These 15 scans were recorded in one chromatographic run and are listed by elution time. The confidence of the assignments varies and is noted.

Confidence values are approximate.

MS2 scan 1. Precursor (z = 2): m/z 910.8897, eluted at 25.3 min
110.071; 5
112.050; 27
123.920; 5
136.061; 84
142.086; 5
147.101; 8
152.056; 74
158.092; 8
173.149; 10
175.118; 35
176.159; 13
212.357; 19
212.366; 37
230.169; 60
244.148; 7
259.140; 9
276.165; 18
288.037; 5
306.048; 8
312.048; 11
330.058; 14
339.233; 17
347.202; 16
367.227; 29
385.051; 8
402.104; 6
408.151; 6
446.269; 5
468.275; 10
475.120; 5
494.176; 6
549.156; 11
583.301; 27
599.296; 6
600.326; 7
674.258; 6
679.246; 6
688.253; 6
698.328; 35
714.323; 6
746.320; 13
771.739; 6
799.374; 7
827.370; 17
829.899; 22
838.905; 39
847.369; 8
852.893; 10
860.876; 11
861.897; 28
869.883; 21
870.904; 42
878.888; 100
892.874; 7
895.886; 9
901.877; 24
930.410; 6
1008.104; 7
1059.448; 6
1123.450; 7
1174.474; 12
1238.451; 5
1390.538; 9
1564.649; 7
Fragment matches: precursor-CH4SO++ (878.89); cleaved tag (230.17); y1 (175.12); b4 (698.33); b1 (367.23); precursor-H3PO4++ (861.90); b3 (583.30); precursor-H2O++ (901.88); y2 (276.17); a1 (339.23); b5 (827.37); y3 (347.20); y6 (746.32); y10-CH4SO (1174.47); b2 (468.28); y2-NH3 (259.14); y12-CH4SO (1390.54); y1-NH3 (158.09); y7 (847.37); a5 (799.37); y9 (1123.45); internal-TGY(ph) (402.10); y8-CH4SO (930.41); b9-H2O++ (679.25); b9++ (688.25); y9-CH4SO (1059.45); y4 (446.27); immonium H (110.07)
Match: (tmt)-HTDDEM(ox)TGY(ph)VATR
Est. probability: 0.99
Calculated mass: 1819.7651 Da; Intensity explained: 48%; Bond coverage: 11 of 12; Measured neutral mass: 1819.765 Da; Order not shown by the fragments: G8-Y9

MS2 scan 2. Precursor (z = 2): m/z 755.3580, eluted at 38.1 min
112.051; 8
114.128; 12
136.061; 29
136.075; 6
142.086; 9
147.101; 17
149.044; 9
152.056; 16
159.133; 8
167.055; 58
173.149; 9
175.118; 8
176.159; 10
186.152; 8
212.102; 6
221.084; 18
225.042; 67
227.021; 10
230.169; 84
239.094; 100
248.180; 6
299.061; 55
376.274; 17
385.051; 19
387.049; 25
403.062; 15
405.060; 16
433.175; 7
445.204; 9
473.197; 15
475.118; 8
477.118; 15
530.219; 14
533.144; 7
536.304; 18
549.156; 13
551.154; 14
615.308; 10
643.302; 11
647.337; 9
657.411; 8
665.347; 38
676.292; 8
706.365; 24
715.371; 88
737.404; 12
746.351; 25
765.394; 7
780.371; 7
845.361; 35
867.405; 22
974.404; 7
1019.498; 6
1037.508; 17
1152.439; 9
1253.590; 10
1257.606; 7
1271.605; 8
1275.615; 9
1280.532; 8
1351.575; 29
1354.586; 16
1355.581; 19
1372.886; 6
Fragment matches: cleaved tag (230.17); y3 (665.35); b5 (845.36); precursor-H2O++ (746.35); precursor-H3PO4++ (706.37); y5 (867.41); y2 (536.30); y7 (1037.51); y1 (376.27); b1 (473.20); b2 (530.22); b3 (643.30); a3 (615.31); a1 (445.20); y3-H2O (647.34); y4 (780.37); b6 (974.40); immonium Y (136.08); y7-H2O (1019.50)
Match: (tmt)-Y(ph)GISDEC(cam)K(tmt)
Est. probability: 0.99
Calculated mass: 1508.6988 Da; Intensity explained: 31%; Bond coverage: 7 of 7; Measured neutral mass: 1508.701 Da; Order not shown by the fragments: none

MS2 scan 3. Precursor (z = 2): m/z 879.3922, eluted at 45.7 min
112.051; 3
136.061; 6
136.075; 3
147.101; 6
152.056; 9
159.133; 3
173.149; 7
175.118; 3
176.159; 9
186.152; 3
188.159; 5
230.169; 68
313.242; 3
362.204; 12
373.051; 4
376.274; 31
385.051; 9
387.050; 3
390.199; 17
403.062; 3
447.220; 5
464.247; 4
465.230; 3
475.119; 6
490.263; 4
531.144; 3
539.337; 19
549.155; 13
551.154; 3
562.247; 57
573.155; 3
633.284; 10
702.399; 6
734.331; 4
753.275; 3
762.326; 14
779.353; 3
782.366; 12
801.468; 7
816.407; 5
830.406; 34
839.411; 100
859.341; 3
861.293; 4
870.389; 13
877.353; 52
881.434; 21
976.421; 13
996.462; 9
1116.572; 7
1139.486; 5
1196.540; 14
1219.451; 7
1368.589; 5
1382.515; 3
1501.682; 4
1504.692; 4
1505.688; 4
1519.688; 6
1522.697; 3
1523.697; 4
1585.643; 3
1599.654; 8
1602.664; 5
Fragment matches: cleaved tag (230.17); b3 (562.25); b6 (877.35); precursor-H3PO4++ (830.41); y1 (376.27); y4 (881.43); y2 (539.34); b1 (390.20); b5 (762.33); y7 (1196.54); precursor-H2O++ (870.39); b7 (976.42); a1 (362.20); y3 (782.37); b4 (633.28); y5 (996.46); b8 (1219.45); y9 (1368.59); b2 (447.22); a5 (734.33); b9 (1382.52); b6-H2O (859.34); immonium Y (136.08)
Match: (tmt)-C(cam)GDAEDVY(ph)YK(tmt)
Est. probability: 0.99
Calculated mass: 1756.7785 Da; Intensity explained: 59%; Bond coverage: 9 of 9; Measured neutral mass: 1756.770 Da; Order not shown by the fragments: none

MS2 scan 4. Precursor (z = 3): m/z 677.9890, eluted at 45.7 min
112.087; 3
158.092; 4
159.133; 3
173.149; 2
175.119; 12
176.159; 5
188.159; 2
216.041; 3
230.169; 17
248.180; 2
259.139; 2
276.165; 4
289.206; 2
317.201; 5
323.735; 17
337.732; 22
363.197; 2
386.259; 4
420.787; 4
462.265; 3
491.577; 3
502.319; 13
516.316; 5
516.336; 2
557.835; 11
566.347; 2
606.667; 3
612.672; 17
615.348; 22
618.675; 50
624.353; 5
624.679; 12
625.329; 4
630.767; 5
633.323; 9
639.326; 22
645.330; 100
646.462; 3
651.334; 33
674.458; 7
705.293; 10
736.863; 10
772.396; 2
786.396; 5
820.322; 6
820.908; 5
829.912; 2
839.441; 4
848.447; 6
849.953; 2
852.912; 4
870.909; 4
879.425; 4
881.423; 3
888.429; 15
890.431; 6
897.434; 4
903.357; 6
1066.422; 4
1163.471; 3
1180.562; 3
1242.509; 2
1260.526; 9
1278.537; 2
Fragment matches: precursor-H3PO4+++ (645.33); b2++ (337.73); b7-H3PO4++ (615.35); cleaved tag (230.17); y1 (175.12); b6-H3PO4++ (557.84); b8-H3PO4++ (736.86); y5 (705.29); y10-H3PO4 (1260.53); b2 (674.46); y7-H3PO4 (903.36); y6 (820.32); b1 (317.20); y10-H3PO4++ (630.77); b9-H3PO4++ (786.40); b5++ (516.32); y8-H3PO4 (1066.42); b3++ (386.26); y1-NH3 (158.09); y2 (276.17); y9-H3PO4 (1163.47); a2 (646.46); immonium R-NH3 (112.09); immonium Y(ph) (216.04); y4 (462.27); b10-H3PO4++ (829.91); y3 (363.20); y2-NH3 (259.14); a1 (289.21)
Match: (tmt)-SK(tmt)PPYT(ph)DY(ph)VSTR
Est. probability: 0.99
Calculated mass: 2030.9521 Da; Intensity explained: 51%; Bond coverage: 10 of 11; Measured neutral mass: 2030.945 Da; Order not shown by the fragments: P4-Y5

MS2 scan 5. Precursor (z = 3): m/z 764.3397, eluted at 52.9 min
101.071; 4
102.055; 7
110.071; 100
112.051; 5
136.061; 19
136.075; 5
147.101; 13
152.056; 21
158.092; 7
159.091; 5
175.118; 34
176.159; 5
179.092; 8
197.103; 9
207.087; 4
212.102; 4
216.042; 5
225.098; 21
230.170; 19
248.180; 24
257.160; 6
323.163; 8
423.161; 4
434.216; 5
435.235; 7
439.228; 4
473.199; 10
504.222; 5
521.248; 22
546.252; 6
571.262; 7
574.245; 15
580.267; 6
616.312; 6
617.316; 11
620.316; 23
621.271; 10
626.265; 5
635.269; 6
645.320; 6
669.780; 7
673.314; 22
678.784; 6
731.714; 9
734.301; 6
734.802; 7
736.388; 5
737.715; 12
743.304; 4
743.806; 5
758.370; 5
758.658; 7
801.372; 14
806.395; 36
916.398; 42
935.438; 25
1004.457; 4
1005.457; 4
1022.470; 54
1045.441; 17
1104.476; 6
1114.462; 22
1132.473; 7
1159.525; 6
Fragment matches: immonium H (110.07); y8 (1022.47); b5 (916.40); y6 (806.40); y1 (175.12); y7 (935.44); y5 (620.32); b3 (673.31); b7-H2O (1114.46); y4 (521.25); internal-SH (225.10); cleaved tag (230.17); b6 (1045.44); b2 (574.25); b4 (801.37); b1 (473.20); internal-SH-CO (197.10); b7 (1132.47); y9-H2O++ (571.26); b10-H2O++ isotope (734.80); b9-H2O++ (669.78); y1-NH3 (158.09); immonium E (102.06); precursor-NH3+++ (758.66); b9++ (678.78); a3 (645.32); a7 (1104.48); b10-H2O++ (734.30); y2-NH3 (257.16); y9++ (580.27); a2 (546.25); y9 (1159.53); b8++ (635.27); b8-H2O++ (626.27); immonium Y (136.08); y3 (434.22); y4-NH3 (504.22); immonium Y(ph) (216.04); b10++ isotope (743.81); immonium W (159.09); y8-H2O isotope (1005.46); internal-SH-H2O (207.09); b10++ (743.30); y8-H2O (1004.46); immonium Q (101.07)
Match: (tmt)-Y(ph)TVQDESHSEWVSC(cam)VR
Est. probability: 0.99
Calculated mass: 2289.9929 Da; Intensity explained: 78%; Bond coverage: 14 of 15; Measured neutral mass: 2289.997 Da; Order not shown by the fragments: C14-V15

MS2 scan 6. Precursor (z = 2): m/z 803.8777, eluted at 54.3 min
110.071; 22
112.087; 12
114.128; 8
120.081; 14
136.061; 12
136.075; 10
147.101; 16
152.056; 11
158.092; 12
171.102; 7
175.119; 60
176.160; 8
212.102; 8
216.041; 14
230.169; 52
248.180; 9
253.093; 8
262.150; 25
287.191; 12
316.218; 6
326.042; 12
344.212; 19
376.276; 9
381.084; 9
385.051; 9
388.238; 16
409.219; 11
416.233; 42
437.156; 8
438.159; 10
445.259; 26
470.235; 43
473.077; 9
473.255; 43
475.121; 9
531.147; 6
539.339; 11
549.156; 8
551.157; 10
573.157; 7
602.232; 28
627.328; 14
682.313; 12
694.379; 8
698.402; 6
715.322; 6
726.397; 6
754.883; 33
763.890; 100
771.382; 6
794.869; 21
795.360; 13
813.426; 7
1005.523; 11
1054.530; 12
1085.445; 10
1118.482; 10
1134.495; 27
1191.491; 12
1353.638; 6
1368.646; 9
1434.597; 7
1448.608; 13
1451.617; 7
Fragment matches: y1 (175.12); cleaved tag (230.17); b2 (473.26); precursor-H3PO4++ (754.88); y9 (1134.50); a2 (445.26); precursor-H2O++ (794.87); b1 (344.21); immonium F (120.08); immonium Y(ph) (216.04); precursor-NH3++ (795.36); y1-NH3 (158.09); immonium R-NH3 (112.09); y3 (409.22); immonium Y (136.08); b7 (1085.45); a1 (316.22); b5 (771.38)
Match: (tmt)-NEPNSY(ph)AISFR
Est. probability: 0.99
Calculated mass: 1605.7391 Da; Intensity explained: 38%; Bond coverage: 6 of 10; Measured neutral mass: 1605.741 Da; Order not shown by the fragments: P3-S5, Y6-A7, S9-F10

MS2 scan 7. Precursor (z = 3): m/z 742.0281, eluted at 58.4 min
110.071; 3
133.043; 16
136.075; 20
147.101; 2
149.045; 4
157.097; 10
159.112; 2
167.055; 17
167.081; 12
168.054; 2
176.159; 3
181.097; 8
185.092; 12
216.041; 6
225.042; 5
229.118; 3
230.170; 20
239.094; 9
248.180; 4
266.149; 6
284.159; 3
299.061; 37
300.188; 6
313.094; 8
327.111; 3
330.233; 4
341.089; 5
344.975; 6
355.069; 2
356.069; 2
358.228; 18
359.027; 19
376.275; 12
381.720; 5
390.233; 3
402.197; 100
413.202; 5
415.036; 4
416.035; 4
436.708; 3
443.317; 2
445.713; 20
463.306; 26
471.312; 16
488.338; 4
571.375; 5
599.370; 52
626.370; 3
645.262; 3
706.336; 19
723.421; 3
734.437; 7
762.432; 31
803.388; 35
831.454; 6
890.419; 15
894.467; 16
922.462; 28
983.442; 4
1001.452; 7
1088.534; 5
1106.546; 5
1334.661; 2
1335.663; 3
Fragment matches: y4++ (402.20); b3 (599.37); y4 (803.39); b4 (762.43); b5 (922.46); y2 (463.31); cleaved tag (230.17); y5++ (445.71); immonium Y (136.08); y3 (706.34); b1 (358.23); b2 (471.31); a5 (894.47); immonium C(cam) (133.04); y5 (890.42); internal-PS (185.09); internal-PS-H2O (167.08); y1 (376.28); internal-PS-CO (157.10); internal-PY(ph)-CO (313.09); y6-H2O (1001.45); a4 (734.44); immonium Y(ph) (216.04); internal-PSV-H2O (266.15); internal-PY(ph) (341.09); b7-H2O (1088.53); b7 (1106.55); a3 (571.38); internal-PSVE (413.20); a1 (330.23); y5-H2O++ (436.71); internal-PSV (284.16); b9 isotope (1335.66); internal-VE (229.12); a2 (443.32); b9 (1334.66)
Match: (tmt)-QLQYC(cam)PSVESPY(ph)SK(tmt)
Est. probability: 0.99
Calculated mass: 2223.0689 Da; Intensity explained: 77%; Bond coverage: 11 of 13; Measured neutral mass: 2223.062 Da; Order not shown by the fragments: P6-S7, V8-E9

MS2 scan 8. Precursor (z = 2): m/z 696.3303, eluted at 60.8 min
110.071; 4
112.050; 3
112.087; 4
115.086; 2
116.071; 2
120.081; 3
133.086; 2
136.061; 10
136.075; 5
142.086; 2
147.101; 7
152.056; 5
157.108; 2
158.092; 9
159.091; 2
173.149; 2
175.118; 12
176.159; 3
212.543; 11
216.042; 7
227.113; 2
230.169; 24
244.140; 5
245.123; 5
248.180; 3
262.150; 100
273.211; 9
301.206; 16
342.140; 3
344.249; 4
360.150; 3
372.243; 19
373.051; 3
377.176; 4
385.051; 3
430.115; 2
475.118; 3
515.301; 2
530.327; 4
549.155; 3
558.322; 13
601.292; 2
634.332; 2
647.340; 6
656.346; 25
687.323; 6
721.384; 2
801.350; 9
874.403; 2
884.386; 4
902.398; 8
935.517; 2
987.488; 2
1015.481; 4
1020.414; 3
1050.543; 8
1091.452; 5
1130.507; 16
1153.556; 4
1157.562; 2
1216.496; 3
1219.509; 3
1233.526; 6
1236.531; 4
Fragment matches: y2 (262.15); cleaved tag (230.17); b2 (372.24); b1 (301.21); b7 (1130.51); b3 (558.32); y1 (175.12); b4 (801.35); y1-NH3 (158.09); a1 (273.21); b5 (902.40); immonium Y(ph) (216.04); precursor-H3PO4++ (647.34); precursor-H2O++ (687.32); y2-NH3 (245.12); y2-H2O (244.14); immonium Y (136.08); y8 (1091.45); b5-H2O (884.39); immonium R-NH3 (112.09); y3 (377.18); a3 (530.33); b6 (1015.48); a2 (344.25); y7 (1020.41); y3-NH3 (360.15); internal-WY(ph) (430.12); a6 (987.49); y1-H2O (157.11); immonium W (159.09); a5 (874.40)
Match: (tmt)-AAWY(ph)TIDSR
Est. probability: 0.99
Calculated mass: 1390.6485 Da; Intensity explained: 69%; Bond coverage: 8 of 8; Measured neutral mass: 1390.646 Da; Order not shown by the fragments: none

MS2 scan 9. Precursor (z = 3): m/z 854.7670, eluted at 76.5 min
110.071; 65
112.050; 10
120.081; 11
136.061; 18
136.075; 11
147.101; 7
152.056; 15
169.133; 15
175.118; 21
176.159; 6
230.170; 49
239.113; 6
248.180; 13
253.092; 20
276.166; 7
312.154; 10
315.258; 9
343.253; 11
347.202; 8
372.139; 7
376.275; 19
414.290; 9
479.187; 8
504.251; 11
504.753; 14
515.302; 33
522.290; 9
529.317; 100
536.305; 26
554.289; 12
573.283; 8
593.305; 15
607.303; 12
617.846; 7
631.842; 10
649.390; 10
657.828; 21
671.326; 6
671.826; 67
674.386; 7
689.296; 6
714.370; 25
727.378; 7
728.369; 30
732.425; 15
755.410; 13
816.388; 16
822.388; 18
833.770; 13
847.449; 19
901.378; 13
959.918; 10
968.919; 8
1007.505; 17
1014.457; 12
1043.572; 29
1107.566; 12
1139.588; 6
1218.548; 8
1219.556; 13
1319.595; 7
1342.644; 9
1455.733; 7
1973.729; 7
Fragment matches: b6++ (671.83); cleaved tag (230.17); b7++ (728.37); y7-CH4SO (1043.57); y2 (536.31); y5-CH4SO (847.45); y1 (376.28); y4-CH4SO (732.43); y7++ (554.29); y7 (1107.57); b5++ (607.30); immonium Y (136.08); internal-PVD (312.15); y3 (649.39); y7-CH4SO++ (522.29); b6 (1342.64); b7 (1455.73)
Match: (tmt)-YK(tmt)Y(ph)GYEIPVDM(ox)LC(cam)K(tmt)
Est. probability: 0.50
Could also be: (tmt)-Y(ph)K(tmt)YGYEIPVDM(ox)LC(cam)K(tmt) 0.20; (tmt)-YK(tmt)YGY(ph)EIPVDM(ox)LC(cam)K(tmt) 0.20
Too few site-determining ions to place the modification firmly.
Measured neutral mass: 2561.279 Da

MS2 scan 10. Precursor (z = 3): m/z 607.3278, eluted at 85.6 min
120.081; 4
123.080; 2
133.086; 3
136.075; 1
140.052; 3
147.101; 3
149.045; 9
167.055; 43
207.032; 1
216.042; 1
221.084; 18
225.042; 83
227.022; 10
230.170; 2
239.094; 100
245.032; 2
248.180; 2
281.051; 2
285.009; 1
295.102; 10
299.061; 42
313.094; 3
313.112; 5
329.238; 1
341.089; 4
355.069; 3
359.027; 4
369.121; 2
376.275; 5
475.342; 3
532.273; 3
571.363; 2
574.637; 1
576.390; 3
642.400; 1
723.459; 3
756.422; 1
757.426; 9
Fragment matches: b5 (757.43); y1 (376.28); immonium F (120.08); y4 (723.46); y6++ (532.27); y3 (576.39); y2 (475.34); b3 (571.36); cleaved tag (230.17); b1 (329.24); b4 (642.40); immonium Y (136.08); immonium Y(ph) (216.04)
Match: (tmt)-VLEADPY(ph)FTVK(tmt)
Est. probability: 0.90
Calculated mass: 1818.9574 Da; Intensity explained: 9%; Bond coverage: 8 of 10; Measured neutral mass: 1818.962 Da; Order not shown by the fragments: L2-E3, P6-Y7

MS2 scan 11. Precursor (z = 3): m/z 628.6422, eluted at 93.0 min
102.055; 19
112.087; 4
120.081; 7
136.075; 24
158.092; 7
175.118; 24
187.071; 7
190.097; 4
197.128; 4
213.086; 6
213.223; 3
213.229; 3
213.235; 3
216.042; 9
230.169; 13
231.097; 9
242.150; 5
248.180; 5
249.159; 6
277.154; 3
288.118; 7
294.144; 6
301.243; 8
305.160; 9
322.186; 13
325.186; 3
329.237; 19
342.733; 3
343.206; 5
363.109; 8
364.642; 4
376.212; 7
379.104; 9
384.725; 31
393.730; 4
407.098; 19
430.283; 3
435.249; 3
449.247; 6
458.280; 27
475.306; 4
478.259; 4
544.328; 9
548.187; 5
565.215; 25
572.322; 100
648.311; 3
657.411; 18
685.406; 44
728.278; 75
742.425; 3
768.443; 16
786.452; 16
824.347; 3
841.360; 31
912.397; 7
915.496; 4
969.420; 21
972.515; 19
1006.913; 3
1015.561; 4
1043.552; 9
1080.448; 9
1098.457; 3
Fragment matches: b3 (572.32); y4 (728.28); b4 (685.41); y5 (841.36); b2 (458.28); y3 (565.22); immonium Y (136.08); y1 (175.12); y7 (969.42); internal-YY(ph) (407.10); b7 (972.52); b1 (329.24); immonium E (102.06); a4 (657.41); b5-H2O (768.44); b5 (786.45); y2 (322.19); cleaved tag (230.17); a3 (544.33); b8 (1043.55); internal-YY(ph)-CO (379.10); immonium Y(ph) (216.04); internal-TE (231.10); y8-H2O (1080.45); y2-NH3 (305.16); a1 (301.24); internal-TEG (288.12); y6 (912.40); immonium F (120.08); internal-EG (187.07); y1-NH3 (158.09); internal-IY-CO (249.16); internal-TE-H2O (213.09); y3-NH3 (548.19); internal-GAI (242.15); b6 (915.50); a8 (1015.56); y4++ (364.64); immonium R-NH3 (112.09); a2 (430.28); internal-IY (277.15); y8 (1098.46)
Match: (tmt)-VENLTEGAIYY(ph)FR
Est. probability: 0.99
Calculated mass: 1882.9069 Da; Intensity explained: 85%; Bond coverage: 12 of 12; Measured neutral mass: 1882.905 Da; Order not shown by the fragments: none

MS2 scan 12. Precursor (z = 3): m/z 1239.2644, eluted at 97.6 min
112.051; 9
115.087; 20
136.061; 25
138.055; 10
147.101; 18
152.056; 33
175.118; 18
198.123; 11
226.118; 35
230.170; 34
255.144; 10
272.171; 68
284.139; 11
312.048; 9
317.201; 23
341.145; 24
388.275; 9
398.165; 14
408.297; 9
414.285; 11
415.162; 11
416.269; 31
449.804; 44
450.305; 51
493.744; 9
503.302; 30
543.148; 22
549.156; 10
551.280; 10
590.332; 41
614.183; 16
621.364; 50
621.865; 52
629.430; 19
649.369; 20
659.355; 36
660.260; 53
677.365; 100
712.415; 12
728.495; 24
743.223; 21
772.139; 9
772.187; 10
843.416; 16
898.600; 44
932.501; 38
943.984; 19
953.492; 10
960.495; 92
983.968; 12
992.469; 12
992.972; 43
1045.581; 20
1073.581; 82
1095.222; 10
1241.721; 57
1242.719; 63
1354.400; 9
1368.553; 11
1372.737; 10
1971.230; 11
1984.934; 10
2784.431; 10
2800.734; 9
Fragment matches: b5 (677.37); b7 (960.50); b8 (1073.58); y2 (272.17); y9 isotope (1242.72); y9 (1241.72); internal-PQDGFD (660.26); y9++ isotope (621.87); y9++ (621.36); y6++ (449.80); y6 (898.60); b4 (590.33); a7 (932.50); b5-H2O (659.36); internal-PQ (226.12); cleaved tag (230.17); b2 (416.27); b3 (503.30); y4 (728.50); internal-PQD (341.15); b1 (317.20); internal-PSDY(ph) (543.15); internal-PSDY(ph)AE (743.22); a5 (649.37); a8 (1045.58); y3 (629.43); y1 (175.12); internal-PSDY(ph)A (614.18); internal-PQDG (398.17); y15++ (992.47); y15-NH3++ (983.97); internal-PW (284.14); internal-PMDA (415.16); internal-PQ-CO (198.12); y5++ (414.29); y2-NH3 (255.14); a2 (388.28)
Match: (tmt)-SVSSSPWLPQDGFDPSDY(ph)AEPMDAVVK(tmt)PR
Est. probability: 0.90
Could also be: (tmt)-SVSSSPWLPQDGFDPS(ph)DYAEPMDAVVK(tmt)PR 0.10
Too few site-determining ions to place the modification firmly.
Calculated mass: 3714.7683 Da; Intensity explained: 75%; Bond coverage: 15 of 28; Measured neutral mass: 3714.771 Da; Order not shown by the fragments: P6-W7, P9-D14, P15-E20, P21-D23

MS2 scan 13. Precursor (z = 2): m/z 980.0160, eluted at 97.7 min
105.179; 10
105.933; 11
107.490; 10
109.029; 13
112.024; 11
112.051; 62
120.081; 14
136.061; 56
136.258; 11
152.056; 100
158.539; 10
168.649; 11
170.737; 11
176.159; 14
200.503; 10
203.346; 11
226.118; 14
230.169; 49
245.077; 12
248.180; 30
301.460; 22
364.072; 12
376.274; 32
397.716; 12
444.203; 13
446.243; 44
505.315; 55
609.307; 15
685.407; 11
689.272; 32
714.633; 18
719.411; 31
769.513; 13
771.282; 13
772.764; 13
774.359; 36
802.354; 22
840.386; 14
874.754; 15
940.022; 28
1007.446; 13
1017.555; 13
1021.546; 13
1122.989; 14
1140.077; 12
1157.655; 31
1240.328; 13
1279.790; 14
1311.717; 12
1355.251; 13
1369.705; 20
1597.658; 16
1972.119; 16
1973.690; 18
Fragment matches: y2 (505.32); cleaved tag (230.17); b2 (446.24); a4 (774.36); y1 (376.27); b3 (689.27); y8 (1157.66); y4 (719.41); b4 (802.35)
Match: (tmt)-TDY(ph)IPLLDVDEK(tmt)
Est. probability: 0.90
Calculated mass: 1958.0055 Da; Intensity explained: 29%; Bond coverage: 6 of 11; Measured neutral mass: 1958.017 Da; Order not shown by the fragments: T1-D2, P5-D8, V9-D10

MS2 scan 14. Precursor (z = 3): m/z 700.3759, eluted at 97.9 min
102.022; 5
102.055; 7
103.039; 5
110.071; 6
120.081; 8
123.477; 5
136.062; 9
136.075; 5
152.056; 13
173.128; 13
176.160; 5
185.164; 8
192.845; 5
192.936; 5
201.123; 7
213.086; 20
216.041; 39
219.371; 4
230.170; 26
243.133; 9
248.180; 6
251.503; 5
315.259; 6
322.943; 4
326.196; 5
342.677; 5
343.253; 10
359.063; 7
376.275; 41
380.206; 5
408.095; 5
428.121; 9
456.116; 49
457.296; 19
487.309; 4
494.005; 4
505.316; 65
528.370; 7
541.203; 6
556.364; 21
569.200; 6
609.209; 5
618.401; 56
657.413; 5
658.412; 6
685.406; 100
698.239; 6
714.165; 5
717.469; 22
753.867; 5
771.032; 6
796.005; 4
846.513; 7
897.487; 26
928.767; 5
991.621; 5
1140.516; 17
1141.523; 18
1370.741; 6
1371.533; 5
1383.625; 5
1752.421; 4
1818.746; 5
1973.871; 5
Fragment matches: b4 (685.41); y2 (505.32); y3 (618.40); internal-PDY(ph) (456.12); y1 (376.28); immonium Y(ph) (216.04); b6 (897.49); cleaved tag (230.17); y4 (717.47); b3 (556.36); internal-PD (213.09); b2 (457.30); b7 isotope (1141.52); b7 (1140.52); b1 (343.25); internal-LE (243.13); y5 (846.51); a3 (528.37); internal-DY(ph) (359.06); immonium E (102.06); internal-PDY(ph)L (569.20); internal-PDY(ph)LE (698.24); a1 (315.26); immonium Y (136.08); a4 (657.41); y2-H2O (487.31)
Match: (tmt)-LNVEPDY(ph)LEVLEK(tmt)
Est. probability: 0.99
Calculated mass: 2098.1005 Da; Intensity explained: 73%; Bond coverage: 11 of 12; Measured neutral mass: 2098.106 Da; Order not shown by the fragments: P5-D6

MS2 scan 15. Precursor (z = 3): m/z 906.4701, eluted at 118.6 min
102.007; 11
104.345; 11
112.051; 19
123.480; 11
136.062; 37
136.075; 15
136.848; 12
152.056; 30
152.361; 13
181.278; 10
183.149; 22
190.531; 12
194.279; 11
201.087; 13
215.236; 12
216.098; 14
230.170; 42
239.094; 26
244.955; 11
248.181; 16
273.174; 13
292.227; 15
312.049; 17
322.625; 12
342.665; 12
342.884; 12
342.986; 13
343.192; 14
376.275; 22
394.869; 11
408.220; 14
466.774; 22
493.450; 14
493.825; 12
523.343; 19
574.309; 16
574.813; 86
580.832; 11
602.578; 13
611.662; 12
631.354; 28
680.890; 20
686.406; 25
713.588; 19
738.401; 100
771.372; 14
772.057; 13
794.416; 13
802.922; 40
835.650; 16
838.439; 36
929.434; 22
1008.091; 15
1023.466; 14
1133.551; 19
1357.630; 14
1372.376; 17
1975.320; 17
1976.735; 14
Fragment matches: b9++ (738.40); b6++ (574.81); cleaved tag (230.17); b10++ (802.92); b11++ (838.44); b7++ (631.35); y3 (686.41); b4++ (466.77); y4 (929.43); y1 (376.28); b8++ (680.89); y2 (523.34); immonium Y (136.08); y8 (1357.63); b10-NH3++ (794.42)
Match: (tmt)-ETK(tmt)DTDIVDEAIY(ph)YFK(tmt)
Est. probability: 0.98
Calculated mass: 2716.3857 Da; Intensity explained: 43%; Bond coverage: 11 of 15; Measured neutral mass: 2716.388 Da; Order not shown by the fragments: E1-D4, T5-D6

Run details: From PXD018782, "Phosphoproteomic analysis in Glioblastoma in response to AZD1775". The sample originates from Homo sapiens. The sample: strain: patient-derived xenograft line GBM12; material: glioblastoma xenograft tumour tissue; health: glioblastoma; method: TMT5plex labelling. Proteolysis: trypsin. Fragmented by HCD.